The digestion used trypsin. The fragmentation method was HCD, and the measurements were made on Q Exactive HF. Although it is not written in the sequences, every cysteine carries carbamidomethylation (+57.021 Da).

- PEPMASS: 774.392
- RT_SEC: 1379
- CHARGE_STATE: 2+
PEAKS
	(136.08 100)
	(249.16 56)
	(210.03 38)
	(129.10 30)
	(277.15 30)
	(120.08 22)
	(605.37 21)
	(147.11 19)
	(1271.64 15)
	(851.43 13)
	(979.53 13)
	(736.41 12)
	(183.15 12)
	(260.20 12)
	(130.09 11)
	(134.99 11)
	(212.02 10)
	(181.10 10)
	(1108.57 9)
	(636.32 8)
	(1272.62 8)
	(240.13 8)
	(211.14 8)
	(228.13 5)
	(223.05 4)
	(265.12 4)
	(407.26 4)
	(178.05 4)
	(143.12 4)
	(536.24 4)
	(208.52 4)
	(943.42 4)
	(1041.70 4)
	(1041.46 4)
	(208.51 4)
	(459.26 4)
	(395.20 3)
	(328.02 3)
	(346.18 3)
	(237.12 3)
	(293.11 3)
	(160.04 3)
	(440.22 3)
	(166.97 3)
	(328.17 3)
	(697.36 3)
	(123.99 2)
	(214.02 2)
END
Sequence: YLYEKDMPTFIK [99%]
Bond coverage: 9 of 11; Neutral mass: 1546.769 Da; Termini: one end was not made by the enzyme
Ions assigned: 120.08 (immonium F), 129.10 (y1-H2O), 130.09 (y1-NH3), 136.08 (immonium Y), 147.11 (y1), 249.16 (a2), 260.20 (y2), 265.12 (int YE-CO), 277.15 (b2), 293.11 (int YE), 328.17 (int PTF-H2O), 346.18 (int PTF), 407.26 (y3), 440.22 (b3), 459.26 (int PTFI), 605.37 (y5), 636.32 (y10²⁺), 697.36 (b5), 736.41 (y6), 851.43 (y7), 943.42 (b7), 979.53 (y8), 1108.57 (y9), 1271.64 (y10)